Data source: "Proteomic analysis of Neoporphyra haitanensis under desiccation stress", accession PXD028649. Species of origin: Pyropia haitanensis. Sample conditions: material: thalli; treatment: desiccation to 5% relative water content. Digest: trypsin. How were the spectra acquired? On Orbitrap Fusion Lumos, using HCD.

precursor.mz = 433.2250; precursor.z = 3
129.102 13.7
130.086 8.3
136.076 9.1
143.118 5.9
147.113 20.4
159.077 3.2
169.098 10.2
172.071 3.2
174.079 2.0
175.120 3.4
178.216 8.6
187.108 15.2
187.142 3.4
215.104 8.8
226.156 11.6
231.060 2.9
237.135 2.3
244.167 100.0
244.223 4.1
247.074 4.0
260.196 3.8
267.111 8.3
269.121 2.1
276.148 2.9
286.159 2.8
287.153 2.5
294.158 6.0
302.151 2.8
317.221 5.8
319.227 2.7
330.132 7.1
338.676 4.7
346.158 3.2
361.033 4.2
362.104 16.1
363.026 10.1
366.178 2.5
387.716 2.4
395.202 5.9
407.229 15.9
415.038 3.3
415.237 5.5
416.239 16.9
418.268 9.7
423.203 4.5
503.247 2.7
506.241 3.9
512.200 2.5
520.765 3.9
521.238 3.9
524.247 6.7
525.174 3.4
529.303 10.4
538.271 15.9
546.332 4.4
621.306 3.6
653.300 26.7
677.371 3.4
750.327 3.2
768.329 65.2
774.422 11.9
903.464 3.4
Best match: TGVHEPMQTGLK (99%)
Modifications: none
Explained intensity: 25%
Cleavages seen: 10 of 11
From protein: Uncharacterized protein (I4F81_010842, A0ACC3CDJ7)
Position in protein: 181-192
Peak identities: y1-H2O (129.102), y1-NH3 (130.086), y1 (147.113), b2 (159.077), y2 (260.196), int GVH (294.158), b6-H2O++ (302.151), y3 (317.221), int VHE (366.178), y7++ (387.716), b4 (395.202), y4 (418.268), int GVHE (423.203), b5-H2O (506.241), y9++ (520.765), b5 (524.247), y5-NH3 (529.303), y5 (546.332), b6 (621.306), y6 (677.371), y7 (774.422), y8 (903.464)